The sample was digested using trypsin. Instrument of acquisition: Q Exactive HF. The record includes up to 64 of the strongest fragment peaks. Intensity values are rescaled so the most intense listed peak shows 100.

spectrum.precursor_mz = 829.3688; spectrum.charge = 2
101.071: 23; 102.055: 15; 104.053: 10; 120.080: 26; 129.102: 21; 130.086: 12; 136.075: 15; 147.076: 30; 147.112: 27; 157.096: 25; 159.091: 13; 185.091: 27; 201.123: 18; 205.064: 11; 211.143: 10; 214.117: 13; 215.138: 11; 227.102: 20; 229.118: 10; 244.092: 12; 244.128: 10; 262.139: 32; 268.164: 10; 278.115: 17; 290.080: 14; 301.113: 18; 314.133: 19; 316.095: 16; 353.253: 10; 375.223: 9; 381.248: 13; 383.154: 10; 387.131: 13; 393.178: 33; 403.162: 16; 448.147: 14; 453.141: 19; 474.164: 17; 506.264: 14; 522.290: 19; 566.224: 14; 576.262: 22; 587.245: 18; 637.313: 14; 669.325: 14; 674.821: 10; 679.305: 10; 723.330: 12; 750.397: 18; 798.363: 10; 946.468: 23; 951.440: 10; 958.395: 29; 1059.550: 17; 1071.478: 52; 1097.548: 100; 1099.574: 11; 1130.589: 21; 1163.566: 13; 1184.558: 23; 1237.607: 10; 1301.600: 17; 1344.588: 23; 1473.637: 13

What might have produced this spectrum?
SPEC(cam)ILC(cam)EYIMDK
Conf.: very high

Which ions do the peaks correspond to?
102.055 imm. E | 104.053 imm. M | 129.102 y1-H2O | 130.086 y1-NH3 | 136.075 imm. Y | 147.112 y1 | 157.096 a2 | 185.091 b2 | 244.128 y2-H2O | 262.139 y2 | 314.133 b3 | 387.131 internal-PEC(cam) | 393.178 y3 | 403.162 internal-EC(cam)I | 453.141 internal-C(cam)EY | 474.164 b4 | 506.264 y4 | 566.224 internal-LC(cam)EY | 587.245 b5 | 669.325 y5 | 798.363 y6 | 958.395 y7 | 1071.478 y8 | 1184.558 y9 | 1344.588 y10 | 1473.637 y11

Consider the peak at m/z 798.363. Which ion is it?
For m/z 798.363, the assignment is y6: the last 6 residues (EYIMDK), charge 1+.

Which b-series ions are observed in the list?
b2, b3, b4 and b5.